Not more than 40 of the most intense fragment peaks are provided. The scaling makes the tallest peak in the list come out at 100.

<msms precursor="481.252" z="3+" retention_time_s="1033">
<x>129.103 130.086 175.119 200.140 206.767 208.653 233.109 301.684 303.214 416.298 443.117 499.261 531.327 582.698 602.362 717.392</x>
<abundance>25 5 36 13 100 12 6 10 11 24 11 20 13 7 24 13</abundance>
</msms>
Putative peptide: NLRDPEDADLKR (prob. 0.99)
PTMs: none
Matched intensity: 53%
Cleavages seen: 7 of 11
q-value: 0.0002
Observed mass: 1440.734 Da
Residues whose order the peaks leave open: N1-D4, P5-E6
Fragment assignments:
175.119,y1+ +R
303.214,y2+ +K
416.298,y3+ +L
208.653,y3++
531.327,y4+ +D
602.362,y5+ +A
301.684,y5++
717.392,y6+ +D
499.261,b4+
200.140,a2+

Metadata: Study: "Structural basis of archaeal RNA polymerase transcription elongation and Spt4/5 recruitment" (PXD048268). The biological material was derived from Pyrococcus furiosus. The sample: strain: HisOnly; material: His-tag affinity eluate from cell lysate; genotype: plasmid expressing 6xHis-tag only; treatment: pulldown bait: His-tag only (control); time: 12 hours growth; medium: half-strength SME with yeast extract, peptone, pyruvate; setting: 95 °C, anaerobic. Protein digestion was performed with trypsin. Spectra from Q Exactive HF.